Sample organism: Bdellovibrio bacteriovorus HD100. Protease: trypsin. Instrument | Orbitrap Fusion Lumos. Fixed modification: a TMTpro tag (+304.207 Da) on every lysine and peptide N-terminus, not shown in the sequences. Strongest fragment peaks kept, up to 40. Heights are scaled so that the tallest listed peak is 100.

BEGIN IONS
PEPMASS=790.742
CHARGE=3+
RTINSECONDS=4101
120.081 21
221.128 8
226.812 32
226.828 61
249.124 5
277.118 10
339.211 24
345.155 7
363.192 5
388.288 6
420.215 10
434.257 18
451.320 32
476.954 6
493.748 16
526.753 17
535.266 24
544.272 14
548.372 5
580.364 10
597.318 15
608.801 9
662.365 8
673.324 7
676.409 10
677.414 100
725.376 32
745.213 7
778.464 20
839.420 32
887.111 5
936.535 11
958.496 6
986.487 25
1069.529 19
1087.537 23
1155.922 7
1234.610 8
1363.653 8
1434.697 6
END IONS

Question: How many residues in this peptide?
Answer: Residue count: 15.

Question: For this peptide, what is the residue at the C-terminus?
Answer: Residue: lysine (K).

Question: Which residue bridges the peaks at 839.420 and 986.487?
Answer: The gap equals 147.067 and corresponds to phenylalanine (F), which has a residue mass of 147.068.

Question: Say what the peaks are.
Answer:
120.081  Imm-F
221.128  internal FT-CO
249.124  internal FT
277.118  internal FE
339.211  y3++
434.257  b1
451.320  y1
580.364  y2
597.318  b2
677.414  y3
725.376  b3
778.464  y4
839.420  b4
936.535  y6
958.496  a5
986.487  b5
1069.529  b6-H2O
1087.537  b6
1234.610  b7
1363.653  b8
1434.697  b9

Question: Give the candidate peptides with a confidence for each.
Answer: EYQNFTFEAGTTPEK
Probability: 0.99

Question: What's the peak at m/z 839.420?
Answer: It is b4 at m/z 839.420: the first 4 residues (EYQN), charge 1+.

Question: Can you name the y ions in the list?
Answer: y1, y2, y3, y4 and y6.

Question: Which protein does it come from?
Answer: Aerobactin siderophore biosynthesis protein iucA (iucA, Q6MMQ0), residues 23 to 37.